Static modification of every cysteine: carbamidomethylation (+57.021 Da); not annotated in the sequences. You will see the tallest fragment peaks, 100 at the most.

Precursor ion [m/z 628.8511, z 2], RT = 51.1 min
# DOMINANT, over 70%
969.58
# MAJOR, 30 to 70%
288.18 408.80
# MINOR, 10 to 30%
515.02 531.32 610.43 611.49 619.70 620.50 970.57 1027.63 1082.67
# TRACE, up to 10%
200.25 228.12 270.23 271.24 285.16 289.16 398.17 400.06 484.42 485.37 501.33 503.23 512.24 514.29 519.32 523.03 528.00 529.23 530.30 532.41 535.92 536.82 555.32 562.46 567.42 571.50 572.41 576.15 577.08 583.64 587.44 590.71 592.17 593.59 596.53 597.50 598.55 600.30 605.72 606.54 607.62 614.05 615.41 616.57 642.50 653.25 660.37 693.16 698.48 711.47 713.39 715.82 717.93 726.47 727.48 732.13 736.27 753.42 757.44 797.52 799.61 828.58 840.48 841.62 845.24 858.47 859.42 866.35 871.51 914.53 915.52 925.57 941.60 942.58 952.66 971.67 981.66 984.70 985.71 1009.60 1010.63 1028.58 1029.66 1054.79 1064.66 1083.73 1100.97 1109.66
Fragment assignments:
| m/z | ion |
|---|---|
| 271.24 | y2-NH3+ |
| 288.18 | y2+ |
| 408.80 | y6++ |
| 531.32 | y4+ |
| 532.41 | y4+ iso1 |
| 572.41 | y9++ |
| 619.70 | precursor-H2O++ |
| 660.37 | y5+ |
| 698.48 | a6+ |
| 726.47 | b6+ |
| 727.48 | b6+ iso1 |
| 840.48 | b7+ |
| 841.62 | b7+ iso1 |
| 914.53 | y7-NH3+ |
| 915.52 | y7-NH3+ iso1 |
| 941.60 | a8+ |
| 969.58 | b8+ |
| 970.57 | b8+ iso1 |
| 1027.63 | y8-NH3+ |
| 1028.58 | y8-NH3+ iso1 |
| 1082.67 | b9+ |
| 1083.73 | b9+ iso1 |
Leading candidate: LVIDRENEIR [very high, 99%]
Modifications: none | Calculated monoisotopic mass: 1255.6884 Da | Matched intensity: 61% | Stretches of unproven order: V2-D4

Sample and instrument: Sample from Staphylococcus aureus subsp. aureus str. Newman. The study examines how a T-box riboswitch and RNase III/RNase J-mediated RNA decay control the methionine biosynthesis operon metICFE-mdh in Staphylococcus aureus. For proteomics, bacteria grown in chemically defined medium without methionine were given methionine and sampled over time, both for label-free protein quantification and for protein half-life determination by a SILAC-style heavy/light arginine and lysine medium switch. Protease: trypsin. Ions fragmented via CID. Fragment tolerance: 0.5 m/z.